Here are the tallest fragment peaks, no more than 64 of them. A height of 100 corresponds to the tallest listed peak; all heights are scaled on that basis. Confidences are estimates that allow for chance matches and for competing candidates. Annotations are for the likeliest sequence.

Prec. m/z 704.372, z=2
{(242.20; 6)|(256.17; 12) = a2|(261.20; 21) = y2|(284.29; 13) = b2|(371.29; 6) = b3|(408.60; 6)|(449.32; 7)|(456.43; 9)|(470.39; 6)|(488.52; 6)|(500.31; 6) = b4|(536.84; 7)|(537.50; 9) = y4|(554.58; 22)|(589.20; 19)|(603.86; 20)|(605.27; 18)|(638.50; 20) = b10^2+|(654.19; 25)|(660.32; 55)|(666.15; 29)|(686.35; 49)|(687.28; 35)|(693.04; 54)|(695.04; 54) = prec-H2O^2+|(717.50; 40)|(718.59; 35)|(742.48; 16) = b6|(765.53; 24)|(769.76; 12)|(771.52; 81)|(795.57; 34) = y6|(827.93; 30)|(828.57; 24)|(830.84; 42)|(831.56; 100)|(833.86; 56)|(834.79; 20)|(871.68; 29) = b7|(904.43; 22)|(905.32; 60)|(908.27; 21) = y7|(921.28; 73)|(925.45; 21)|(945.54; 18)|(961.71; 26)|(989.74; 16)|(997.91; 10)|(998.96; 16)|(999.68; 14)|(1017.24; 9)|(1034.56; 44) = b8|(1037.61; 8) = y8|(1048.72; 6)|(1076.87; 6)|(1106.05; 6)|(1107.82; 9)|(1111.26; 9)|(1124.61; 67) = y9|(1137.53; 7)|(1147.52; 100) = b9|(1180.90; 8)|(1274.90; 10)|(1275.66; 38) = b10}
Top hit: (cam)-LISELEEYIKN (0.70)

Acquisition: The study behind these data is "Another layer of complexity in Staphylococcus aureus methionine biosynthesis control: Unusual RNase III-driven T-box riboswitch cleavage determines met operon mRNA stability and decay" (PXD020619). The sample was prepared from Staphylococcus aureus subsp. aureus str. Newman. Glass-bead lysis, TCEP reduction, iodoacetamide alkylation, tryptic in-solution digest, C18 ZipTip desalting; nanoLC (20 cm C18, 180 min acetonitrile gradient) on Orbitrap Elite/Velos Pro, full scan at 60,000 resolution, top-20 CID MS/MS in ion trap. Experimental condition: strain: Newman; material: cells; medium: chemically defined medium without methionine; treatment: methionine addition after methionine deprivation; dose: 10 mM methionine. Digestion protease: trypsin. Fragment m/z values are accurate only to about 0.5.